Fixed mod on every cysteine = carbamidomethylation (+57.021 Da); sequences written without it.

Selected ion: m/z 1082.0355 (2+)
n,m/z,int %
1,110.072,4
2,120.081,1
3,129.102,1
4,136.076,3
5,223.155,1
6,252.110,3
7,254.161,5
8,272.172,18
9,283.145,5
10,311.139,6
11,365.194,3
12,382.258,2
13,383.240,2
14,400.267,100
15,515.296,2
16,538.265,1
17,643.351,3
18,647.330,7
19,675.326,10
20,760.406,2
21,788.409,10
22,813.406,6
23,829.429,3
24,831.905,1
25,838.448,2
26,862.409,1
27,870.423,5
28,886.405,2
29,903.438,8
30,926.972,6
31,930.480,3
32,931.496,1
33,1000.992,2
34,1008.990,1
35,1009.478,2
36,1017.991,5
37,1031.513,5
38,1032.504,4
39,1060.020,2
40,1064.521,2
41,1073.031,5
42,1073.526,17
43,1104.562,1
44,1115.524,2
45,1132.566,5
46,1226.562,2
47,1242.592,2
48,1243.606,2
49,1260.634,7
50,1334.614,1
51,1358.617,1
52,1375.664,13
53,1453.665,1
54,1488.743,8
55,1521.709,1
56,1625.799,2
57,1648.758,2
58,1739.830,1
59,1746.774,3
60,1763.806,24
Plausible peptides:
#1 YFLNHIDQTTTWQDPRK | 99%
PTMs: none; Molecular formula: C98H143N27O29; Calculated monoisotopic mass: 2162.0545 Da; Measured neutral mass: 2162.056 Da; Stretches of unproven order: Y1-F2, P15-R16
Explained peaks: {"y3": 400.27, "b14": 1763.81, "p-NH3 2+": 1073.53, "y11": 1375.66, "b5": 675.33, "b6": 788.41, "y12": 1488.74, "b7": 903.44, "a5": 647.33, "y10": 1260.63, "y13 2+": 813.41, "y15 2+": 926.97, "b2": 311.14, "a2": 283.15, "p-H2O 2+": 1073.03, "y14 2+": 870.42, "y9": 1132.57, "internal PR": 254.16, "imm. H": 110.07, "y5": 643.35, "b14-NH3": 1746.77, "y6": 829.43, "internal LNH": 365.19, "internal NH": 252.11, "imm. Y": 136.08, "y7": 930.48, "y13": 1625.80, "y10-NH3": 1243.61, "y3-H2O": 382.26, "b13": 1648.76, "y3-NH3": 383.24, "b9-NH3": 1115.52, "y4": 515.30, "b7-NH3": 886.41, "y11-NH3": 1358.62, "imm. F": 120.08, "y1-H2O": 129.10, "b16 2+": 1008.99, "y14": 1739.83, "b4": 538.27}

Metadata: The sample was taken from Homo sapiens. Experimental condition: material: cells; extract: HLA class I bound peptides (immunoprecipitation); fraction: SCX fraction 3. MS2 fragmentation method: HCD.